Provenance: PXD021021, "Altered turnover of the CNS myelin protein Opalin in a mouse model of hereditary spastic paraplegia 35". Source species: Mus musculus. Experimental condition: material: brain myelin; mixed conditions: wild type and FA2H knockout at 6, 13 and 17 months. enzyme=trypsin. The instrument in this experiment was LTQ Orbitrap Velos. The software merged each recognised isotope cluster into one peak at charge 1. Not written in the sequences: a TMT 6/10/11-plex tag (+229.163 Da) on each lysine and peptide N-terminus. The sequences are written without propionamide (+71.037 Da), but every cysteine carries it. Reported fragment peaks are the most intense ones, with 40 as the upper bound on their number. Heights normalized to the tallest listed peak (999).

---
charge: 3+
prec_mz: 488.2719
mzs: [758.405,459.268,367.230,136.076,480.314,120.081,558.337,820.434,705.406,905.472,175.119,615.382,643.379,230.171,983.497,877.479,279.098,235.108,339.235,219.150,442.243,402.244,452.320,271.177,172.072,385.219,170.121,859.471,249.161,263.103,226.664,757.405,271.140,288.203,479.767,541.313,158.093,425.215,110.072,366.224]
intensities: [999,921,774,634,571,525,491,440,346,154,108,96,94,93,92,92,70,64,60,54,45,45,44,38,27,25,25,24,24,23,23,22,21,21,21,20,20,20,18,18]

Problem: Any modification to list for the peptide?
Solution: None.

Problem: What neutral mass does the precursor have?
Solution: (m/z − 1.00728) × 3 = 1461.794 Da.

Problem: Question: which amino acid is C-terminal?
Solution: Arginine [R].

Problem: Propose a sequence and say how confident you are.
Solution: HLYDFVGNIR
P(correct): 0.99

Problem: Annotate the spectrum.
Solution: y1+ = 175.119; y2+ = 288.203; y3+ = 402.244; y4+ = 459.268; y5+ = 558.337; y6+ = 705.406; y7+ = 820.434; y8+ = 983.497; b1+ = 367.230; b2+ = 480.314; b3+ = 643.379; b4+ = 758.405; b5+ = 905.472; y1-NH3+ = 158.093; y2-NH3+ = 271.177; y3-NH3+ = 385.219; y4-NH3+ = 442.243; y5-NH3+ = 541.313; a1+ = 339.235; a2+ = 452.320; a3+ = 615.382; a5+ = 877.479; int GN = 172.072; int DF-CO = 235.108; int DF = 263.103; int VGN = 271.140; int YD = 279.098; imm. H = 110.072; imm. F = 120.081; imm. Y = 136.076; cleaved tag = 230.171

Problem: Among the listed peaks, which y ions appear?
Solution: y1, y2, y3, y4, y5, y6, y7 and y8.

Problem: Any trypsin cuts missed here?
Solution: Zero missed sites.

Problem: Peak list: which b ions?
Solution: b1, b2, b3, b4 and b5.